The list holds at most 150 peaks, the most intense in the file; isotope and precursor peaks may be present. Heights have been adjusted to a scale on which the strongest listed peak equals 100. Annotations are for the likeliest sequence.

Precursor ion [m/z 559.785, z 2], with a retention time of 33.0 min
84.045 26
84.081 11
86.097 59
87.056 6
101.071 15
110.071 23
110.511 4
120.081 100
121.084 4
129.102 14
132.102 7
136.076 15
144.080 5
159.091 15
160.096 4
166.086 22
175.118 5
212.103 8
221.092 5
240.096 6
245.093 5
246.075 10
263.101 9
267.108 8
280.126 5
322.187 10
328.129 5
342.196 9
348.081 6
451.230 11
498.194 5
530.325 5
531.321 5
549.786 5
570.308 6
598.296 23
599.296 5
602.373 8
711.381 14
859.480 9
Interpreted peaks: 84.045: imm. E-H2O, 86.097: imm. L/I, 87.056: imm. N, 101.071: imm. Q, 110.071: imm. H, 120.081: imm. F, 121.084: imm. F iso1, 166.086: y1, 263.101: y2-NH3, 267.108: int HE, 280.126: y2, 322.187: b3, 451.230: b4, 598.296: b5, 599.296: b5 iso1, 711.381: b6
Peptide: LAHEFLQNF
Confidence: confident, 99%
Chemical formula: C53H75N13O14
Calculated monoisotopic mass: 1117.5556 Da
Matched intensity: 66%
Bonds covered: 6 of 8
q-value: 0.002
Source protein: Inositol 1,4,5-trisphosphate-gated calcium channel ITPR1 (ITPR1, Q14643)
Organism: Homo sapiens

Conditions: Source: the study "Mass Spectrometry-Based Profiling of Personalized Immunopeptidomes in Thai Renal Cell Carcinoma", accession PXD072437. Species of origin: Homo sapiens. The sample: material: kidney tumour tissue; clinical group: renal cell carcinoma; extract: HLA class I immunopeptides (W6/32 immunoprecipitation); fraction: 6. The peptides were not produced by a protease digestion step. Measured on Q Exactive HF.